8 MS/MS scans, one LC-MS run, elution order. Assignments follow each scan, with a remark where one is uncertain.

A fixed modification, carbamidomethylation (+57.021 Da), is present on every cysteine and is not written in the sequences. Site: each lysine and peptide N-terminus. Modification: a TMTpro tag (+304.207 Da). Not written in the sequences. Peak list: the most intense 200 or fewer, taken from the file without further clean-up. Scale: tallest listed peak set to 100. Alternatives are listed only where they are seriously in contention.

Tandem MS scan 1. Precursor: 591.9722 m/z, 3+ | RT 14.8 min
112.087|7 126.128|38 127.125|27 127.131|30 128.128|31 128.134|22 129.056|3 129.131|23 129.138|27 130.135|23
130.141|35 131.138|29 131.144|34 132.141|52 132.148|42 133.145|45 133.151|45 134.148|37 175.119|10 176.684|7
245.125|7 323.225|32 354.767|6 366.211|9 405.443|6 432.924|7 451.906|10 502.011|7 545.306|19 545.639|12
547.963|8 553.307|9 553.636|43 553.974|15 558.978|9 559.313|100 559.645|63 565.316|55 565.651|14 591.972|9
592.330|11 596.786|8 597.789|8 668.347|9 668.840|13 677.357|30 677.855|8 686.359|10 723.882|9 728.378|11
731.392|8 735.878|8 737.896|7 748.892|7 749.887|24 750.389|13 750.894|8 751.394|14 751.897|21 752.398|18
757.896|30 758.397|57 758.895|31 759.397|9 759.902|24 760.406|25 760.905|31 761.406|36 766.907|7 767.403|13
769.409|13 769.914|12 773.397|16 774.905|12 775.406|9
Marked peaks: nothing assigned
Proposed sequence: not identified

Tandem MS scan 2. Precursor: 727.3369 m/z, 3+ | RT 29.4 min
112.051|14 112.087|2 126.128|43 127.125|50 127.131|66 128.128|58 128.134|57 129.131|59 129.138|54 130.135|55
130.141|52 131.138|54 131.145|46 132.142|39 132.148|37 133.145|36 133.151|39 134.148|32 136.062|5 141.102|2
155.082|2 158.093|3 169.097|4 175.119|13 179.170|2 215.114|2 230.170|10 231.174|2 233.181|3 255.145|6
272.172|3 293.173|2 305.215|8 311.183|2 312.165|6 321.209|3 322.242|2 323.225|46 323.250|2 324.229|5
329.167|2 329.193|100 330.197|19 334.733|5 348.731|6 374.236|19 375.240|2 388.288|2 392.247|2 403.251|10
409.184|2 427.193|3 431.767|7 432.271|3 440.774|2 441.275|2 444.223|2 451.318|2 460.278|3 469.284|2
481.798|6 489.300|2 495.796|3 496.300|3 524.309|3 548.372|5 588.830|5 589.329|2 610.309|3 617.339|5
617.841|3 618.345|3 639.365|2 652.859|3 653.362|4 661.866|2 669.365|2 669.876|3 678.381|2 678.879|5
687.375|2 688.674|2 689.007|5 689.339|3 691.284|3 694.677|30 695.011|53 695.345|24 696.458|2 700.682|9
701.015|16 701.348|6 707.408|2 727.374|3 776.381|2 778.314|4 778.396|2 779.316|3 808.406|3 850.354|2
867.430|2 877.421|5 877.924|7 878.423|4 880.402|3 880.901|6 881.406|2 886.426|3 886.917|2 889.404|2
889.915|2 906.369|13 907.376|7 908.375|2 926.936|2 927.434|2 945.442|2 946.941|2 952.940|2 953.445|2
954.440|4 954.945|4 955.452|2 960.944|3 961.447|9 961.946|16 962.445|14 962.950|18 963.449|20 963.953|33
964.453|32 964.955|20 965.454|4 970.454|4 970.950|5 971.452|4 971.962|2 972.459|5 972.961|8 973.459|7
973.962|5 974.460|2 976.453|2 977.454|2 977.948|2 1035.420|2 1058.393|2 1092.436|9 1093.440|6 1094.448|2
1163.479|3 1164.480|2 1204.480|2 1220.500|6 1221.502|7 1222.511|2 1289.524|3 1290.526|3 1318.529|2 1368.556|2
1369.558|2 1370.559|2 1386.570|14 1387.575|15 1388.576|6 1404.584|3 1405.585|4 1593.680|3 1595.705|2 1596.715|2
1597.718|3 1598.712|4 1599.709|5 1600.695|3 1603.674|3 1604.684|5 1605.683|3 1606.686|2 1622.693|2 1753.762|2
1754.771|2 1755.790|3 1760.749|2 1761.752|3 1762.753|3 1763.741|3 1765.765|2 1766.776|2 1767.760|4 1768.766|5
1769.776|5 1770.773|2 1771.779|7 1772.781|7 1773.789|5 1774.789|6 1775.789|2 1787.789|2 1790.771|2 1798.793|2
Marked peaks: nothing assigned
Proposed sequence: no confident match

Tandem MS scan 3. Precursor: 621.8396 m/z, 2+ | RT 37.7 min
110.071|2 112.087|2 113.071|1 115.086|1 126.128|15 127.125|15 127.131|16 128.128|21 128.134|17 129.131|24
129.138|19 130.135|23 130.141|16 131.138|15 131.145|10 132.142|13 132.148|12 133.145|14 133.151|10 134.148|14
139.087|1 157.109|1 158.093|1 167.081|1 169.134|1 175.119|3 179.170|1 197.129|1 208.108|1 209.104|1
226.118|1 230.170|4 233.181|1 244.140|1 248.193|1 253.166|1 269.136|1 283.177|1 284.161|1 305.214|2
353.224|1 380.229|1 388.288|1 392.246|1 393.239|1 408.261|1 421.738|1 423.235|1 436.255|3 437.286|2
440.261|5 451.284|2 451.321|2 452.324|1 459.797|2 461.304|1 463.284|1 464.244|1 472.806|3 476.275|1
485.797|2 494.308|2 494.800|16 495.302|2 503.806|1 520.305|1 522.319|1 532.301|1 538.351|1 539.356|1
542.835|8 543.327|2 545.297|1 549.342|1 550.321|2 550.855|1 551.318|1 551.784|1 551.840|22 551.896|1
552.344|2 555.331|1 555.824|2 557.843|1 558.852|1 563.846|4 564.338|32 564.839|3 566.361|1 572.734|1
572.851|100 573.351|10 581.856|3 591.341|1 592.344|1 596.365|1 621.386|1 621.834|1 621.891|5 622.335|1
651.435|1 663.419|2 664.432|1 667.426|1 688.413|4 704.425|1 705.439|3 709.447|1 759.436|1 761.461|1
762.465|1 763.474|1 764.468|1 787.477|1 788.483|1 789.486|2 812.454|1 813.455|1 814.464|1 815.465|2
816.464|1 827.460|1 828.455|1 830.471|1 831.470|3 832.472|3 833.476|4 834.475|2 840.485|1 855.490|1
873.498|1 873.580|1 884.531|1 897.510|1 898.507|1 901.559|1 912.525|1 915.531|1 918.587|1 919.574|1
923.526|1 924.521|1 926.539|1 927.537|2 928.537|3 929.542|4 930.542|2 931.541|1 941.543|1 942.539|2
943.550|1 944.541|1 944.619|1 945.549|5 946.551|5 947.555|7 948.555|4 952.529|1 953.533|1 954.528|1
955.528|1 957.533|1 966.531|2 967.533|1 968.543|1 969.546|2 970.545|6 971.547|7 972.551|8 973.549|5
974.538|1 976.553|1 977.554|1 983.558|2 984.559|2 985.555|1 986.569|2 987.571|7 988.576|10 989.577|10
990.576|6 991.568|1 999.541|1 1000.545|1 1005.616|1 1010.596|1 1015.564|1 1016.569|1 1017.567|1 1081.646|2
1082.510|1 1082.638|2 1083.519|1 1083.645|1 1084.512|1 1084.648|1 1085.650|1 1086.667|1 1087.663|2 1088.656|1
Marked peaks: y1 +R = 175.119; b1 +M = 436.255; b2 +L = 549.342; b3 +R = 705.439; b5 +PV = 901.559; b5^2+ = 451.284; y1-H2O = 157.109; y1-NH3 = 158.093; y2-H3PO4 = 244.140; y4-H3PO4 = 440.261; y5-H3PO4 = 596.365; y6-H3PO4 = 709.447; b3-NH3 = 688.413; b4-NH3^2+ = 393.239; b5-NH3 = 884.531; b6-H3PO4^2+ = 485.797; a1 = 408.261; p-H3PO4^2+ = 572.851; R-NH3 immonium = 112.087; whole tag = 305.214; reporter ion = 126.128; reporter ion = 127.125; reporter ion = 127.131; reporter ion = 128.128; reporter ion = 128.134; reporter ion = 129.131; reporter ion = 129.138; reporter ion = 130.135; reporter ion = 130.141; reporter ion = 131.138; reporter ion = 131.145; reporter ion = 132.142; reporter ion = 132.148; reporter ion = 133.145; reporter ion = 133.151; reporter ion = 134.148; p-H3PO4^2+ isotope = 573.351
Proposed sequence: MLRPVS(ph)R
Confidence: low

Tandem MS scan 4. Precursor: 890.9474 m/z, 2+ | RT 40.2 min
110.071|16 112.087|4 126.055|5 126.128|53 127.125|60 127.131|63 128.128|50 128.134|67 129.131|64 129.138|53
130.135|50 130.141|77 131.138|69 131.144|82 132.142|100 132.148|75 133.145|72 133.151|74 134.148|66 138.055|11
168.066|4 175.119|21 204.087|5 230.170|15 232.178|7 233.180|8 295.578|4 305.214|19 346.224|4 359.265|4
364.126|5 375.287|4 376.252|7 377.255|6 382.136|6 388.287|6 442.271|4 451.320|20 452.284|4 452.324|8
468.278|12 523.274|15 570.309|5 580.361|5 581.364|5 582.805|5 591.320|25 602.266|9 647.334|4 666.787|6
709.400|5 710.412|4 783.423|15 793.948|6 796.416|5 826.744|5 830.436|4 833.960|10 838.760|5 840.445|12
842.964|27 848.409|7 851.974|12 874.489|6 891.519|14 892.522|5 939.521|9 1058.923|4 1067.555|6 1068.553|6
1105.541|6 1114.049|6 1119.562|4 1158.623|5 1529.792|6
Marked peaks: nothing assigned
Proposed sequence: none found

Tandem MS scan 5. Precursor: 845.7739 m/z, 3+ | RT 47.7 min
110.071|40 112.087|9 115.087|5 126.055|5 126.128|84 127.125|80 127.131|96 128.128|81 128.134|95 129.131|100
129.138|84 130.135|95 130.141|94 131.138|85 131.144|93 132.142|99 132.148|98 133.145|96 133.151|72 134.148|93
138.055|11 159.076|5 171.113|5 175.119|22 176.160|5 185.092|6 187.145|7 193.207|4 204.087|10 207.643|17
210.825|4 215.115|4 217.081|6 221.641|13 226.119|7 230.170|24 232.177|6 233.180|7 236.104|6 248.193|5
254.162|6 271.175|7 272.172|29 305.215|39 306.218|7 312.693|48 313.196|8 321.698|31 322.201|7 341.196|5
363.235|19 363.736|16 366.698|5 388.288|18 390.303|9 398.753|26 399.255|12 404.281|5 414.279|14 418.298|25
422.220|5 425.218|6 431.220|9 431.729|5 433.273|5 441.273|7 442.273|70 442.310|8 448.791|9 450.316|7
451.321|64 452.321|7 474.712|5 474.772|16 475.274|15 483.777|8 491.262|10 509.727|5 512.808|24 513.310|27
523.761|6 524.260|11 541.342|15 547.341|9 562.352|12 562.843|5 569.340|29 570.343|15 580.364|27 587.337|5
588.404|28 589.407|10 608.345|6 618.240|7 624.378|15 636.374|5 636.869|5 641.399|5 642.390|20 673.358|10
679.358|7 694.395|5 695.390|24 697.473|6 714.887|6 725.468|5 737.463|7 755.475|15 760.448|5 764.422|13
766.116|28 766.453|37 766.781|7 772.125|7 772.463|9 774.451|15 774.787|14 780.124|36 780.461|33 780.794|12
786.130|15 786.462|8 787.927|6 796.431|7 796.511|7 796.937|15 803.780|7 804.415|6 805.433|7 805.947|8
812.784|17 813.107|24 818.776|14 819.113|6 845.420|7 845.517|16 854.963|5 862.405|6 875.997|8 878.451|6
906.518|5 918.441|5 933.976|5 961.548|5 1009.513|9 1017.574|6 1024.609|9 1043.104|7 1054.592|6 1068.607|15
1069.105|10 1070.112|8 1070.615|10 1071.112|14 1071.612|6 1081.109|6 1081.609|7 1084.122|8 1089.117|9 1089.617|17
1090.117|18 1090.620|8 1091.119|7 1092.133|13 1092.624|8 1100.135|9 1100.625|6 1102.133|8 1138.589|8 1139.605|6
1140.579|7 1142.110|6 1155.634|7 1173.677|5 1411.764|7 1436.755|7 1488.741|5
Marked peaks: nothing assigned
Proposed sequence: unassigned

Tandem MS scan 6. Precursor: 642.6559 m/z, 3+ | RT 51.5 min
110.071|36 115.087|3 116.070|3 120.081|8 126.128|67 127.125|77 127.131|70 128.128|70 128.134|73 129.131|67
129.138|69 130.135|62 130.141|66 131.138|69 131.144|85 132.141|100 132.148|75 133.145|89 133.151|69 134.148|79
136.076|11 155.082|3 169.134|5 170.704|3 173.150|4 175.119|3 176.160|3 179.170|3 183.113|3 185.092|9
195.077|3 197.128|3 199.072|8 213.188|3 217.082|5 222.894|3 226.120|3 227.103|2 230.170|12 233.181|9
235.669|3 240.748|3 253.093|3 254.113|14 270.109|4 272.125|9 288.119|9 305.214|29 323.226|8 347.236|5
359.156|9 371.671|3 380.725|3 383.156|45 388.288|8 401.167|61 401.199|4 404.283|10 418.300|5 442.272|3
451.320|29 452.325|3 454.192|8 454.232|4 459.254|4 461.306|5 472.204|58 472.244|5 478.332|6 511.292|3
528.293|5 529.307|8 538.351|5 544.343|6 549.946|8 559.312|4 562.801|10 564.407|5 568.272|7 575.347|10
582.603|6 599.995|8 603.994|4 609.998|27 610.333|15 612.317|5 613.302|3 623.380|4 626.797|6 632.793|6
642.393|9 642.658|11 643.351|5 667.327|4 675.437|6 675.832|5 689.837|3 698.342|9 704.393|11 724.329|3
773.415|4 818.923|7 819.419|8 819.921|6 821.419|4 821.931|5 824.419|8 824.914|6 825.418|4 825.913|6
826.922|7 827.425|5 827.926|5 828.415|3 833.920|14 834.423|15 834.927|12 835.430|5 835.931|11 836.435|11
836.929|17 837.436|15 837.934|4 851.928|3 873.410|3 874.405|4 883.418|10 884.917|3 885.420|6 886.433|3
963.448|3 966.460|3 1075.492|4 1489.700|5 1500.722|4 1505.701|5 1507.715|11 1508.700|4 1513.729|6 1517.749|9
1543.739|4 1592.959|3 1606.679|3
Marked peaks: nothing assigned
Proposed sequence: not identified

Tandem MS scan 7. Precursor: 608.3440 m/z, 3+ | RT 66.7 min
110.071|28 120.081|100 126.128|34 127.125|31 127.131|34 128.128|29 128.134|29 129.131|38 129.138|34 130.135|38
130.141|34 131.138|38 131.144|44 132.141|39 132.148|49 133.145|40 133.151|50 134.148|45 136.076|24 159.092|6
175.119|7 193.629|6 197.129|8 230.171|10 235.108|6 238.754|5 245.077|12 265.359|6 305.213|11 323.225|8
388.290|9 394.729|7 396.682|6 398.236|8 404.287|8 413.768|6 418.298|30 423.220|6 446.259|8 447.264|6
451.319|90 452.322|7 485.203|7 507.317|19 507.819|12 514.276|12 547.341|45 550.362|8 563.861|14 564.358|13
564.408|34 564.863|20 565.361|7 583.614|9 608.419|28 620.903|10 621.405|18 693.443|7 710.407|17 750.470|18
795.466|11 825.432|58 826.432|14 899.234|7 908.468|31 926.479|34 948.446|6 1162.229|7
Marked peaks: y1 +K = 451.319; y2 +L = 564.408; y3 +E = 693.443; y4 +G = 750.470; b1 +I = 418.298; b2 +E = 547.341; b3 +Y = 710.407; b4 +D = 825.432; b5 +T = 926.479; b5-H2O = 908.468; F immonium = 120.081; Y immonium = 136.076; whole tag = 305.213; reporter ion = 126.128; reporter ion = 127.125; reporter ion = 127.131; reporter ion = 128.128; reporter ion = 128.134; reporter ion = 129.131; reporter ion = 129.138; reporter ion = 130.135; reporter ion = 130.141; reporter ion = 131.138; reporter ion = 131.144; reporter ion = 132.141; reporter ion = 132.148; reporter ion = 133.145; reporter ion = 133.151; reporter ion = 134.148; y1 isotope = 452.322; b4 isotope = 826.432
Proposed sequence: IEYDTFGELK
Confidence: very high
Bonds covered: 9 of 9; Source protein: Fumarate hydratase, mitochondrial (FH, P07954); Position in protein: 52-61

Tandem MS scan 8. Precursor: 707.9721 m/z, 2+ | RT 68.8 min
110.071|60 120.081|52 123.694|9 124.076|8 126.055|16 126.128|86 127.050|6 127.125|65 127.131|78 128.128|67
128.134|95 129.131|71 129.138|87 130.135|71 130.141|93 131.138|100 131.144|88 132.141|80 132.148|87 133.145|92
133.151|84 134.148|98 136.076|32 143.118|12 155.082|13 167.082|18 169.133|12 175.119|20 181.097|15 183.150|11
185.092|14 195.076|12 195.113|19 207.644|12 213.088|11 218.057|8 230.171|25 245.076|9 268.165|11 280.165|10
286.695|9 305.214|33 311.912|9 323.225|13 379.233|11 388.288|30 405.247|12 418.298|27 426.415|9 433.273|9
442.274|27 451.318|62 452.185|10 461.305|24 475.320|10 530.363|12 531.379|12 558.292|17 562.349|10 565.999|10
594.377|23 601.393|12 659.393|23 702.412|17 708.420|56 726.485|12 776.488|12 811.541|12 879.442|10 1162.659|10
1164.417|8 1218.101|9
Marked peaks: nothing assigned
Proposed sequence: unidentified

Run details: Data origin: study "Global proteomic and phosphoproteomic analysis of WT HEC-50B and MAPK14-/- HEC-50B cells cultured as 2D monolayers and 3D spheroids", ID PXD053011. The sample under study is from Homo sapiens. Experimental condition: strain: HEC-50B; material: cells; time: 12 days culture; extract: phosphopeptides (Fe-NTA enrichment); mixed conditions: wild type and MAPK14 knockout, 2D monolayer and 3D spheroid; fraction: 4. The protein sample was treated with trypsin for digestion. Mass spectrometer: Orbitrap Exploris 480. Fragmentation method: HCD.